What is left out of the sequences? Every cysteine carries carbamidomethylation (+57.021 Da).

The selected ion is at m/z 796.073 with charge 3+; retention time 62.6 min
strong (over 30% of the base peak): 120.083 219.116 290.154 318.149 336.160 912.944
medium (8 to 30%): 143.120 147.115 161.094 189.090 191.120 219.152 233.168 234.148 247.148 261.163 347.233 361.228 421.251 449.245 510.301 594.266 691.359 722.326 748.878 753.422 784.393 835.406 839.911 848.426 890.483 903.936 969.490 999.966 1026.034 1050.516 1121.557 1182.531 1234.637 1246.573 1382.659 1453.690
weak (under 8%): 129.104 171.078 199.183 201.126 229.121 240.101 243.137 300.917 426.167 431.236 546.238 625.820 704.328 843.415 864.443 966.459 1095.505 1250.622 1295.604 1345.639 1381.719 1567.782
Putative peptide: STFLIEQADFIACHTAAYLSK, probability 99%
PTMs: only the fixed ones; Matched intensity: 63%; Bond coverage: 17 of 20; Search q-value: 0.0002; Source protein: Pyruvate:ferredoxin (Flavodoxin) oxidoreductase (nifJ, A0AAW9JV02); Position in protein: 476-496; Neutral mass: 2385.197 Da; Residues whose order the peaks leave open: S1-T2, T15-A17
Peak identities:
| m/z | ion |
|---|---|
| 120.083 | Imm-F |
| 129.104 | y_1-H2O |
| 147.115 | y_1 |
| 161.094 | a_2 |
| 171.078 | b_2-H2O |
| 189.090 | b_2 |
| 201.126 | internal-LS |
| 233.168 | internal-FL-CO |
| 234.148 | y_2 |
| 243.137 | internal-IE |
| 261.163 | internal-FL |
| 318.149 | b_3-H2O |
| 336.160 | b_3 |
| 347.233 | y_3 |
| 421.251 | a_4 |
| 431.236 | b_4-H2O |
| 449.245 | b_4 |
| 510.301 | y_4 |
| 691.359 | y_12^2 |
| 748.878 | y_13^2 |
| 753.422 | y_7 |
| 784.393 | y_14^2 |
| 839.911 | y_15-NH3^2 |
| 848.426 | y_15^2 |
| 890.483 | y_8 |
| 903.936 | y_16-H2O^2 |
| 912.944 | y_16^2 |
| 969.490 | y_17^2 |
| 1026.034 | y_18^2 |
| 1050.516 | y_9 |
| 1121.557 | y_10 |
| 1234.637 | y_11 |
| 1381.719 | y_12 |
| 1567.782 | y_14 |

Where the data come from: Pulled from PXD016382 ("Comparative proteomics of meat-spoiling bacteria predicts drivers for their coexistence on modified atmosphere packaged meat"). Experimental condition: material: bacterial cells; medium: meat simulation medium; time: exponential growth phase. The digestion used trypsin. Spectra were recorded on Q Exactive HF-X using HCD fragmentation.